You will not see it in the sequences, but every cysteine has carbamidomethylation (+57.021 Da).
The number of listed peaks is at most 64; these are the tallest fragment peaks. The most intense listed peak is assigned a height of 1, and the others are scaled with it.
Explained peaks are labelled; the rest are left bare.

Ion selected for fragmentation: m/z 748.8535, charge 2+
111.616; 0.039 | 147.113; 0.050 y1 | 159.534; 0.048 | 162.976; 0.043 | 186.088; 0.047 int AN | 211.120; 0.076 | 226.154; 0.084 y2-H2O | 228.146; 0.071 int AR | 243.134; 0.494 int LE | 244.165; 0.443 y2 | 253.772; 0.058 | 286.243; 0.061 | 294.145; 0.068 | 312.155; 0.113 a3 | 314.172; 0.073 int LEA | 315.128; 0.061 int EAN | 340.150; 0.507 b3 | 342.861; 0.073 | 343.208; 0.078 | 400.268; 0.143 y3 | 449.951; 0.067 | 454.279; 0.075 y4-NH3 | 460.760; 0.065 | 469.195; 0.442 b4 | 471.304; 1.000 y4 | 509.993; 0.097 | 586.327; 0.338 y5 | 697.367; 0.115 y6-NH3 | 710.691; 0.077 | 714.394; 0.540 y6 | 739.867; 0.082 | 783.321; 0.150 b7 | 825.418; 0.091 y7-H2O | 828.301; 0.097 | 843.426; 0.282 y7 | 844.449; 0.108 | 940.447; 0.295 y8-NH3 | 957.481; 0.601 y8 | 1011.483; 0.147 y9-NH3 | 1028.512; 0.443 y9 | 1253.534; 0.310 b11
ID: [-17.0265]-QDLEANEQDARPK, 99%
Modifications: cyclisation to pyroglutamate on the N-terminus | Elemental formula: C61H97N19O25 | Monoisotopic mass: 1495.6903 Da | Error: +1.4 ppm | Intensity explained: 86% | Bonds covered: 10 of 12 | Observed mass: 1495.692 Da | Residues the ladder does not order: Q1-L3

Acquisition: Sample from Homo sapiens. The spectra were recorded with HCD fragmentation.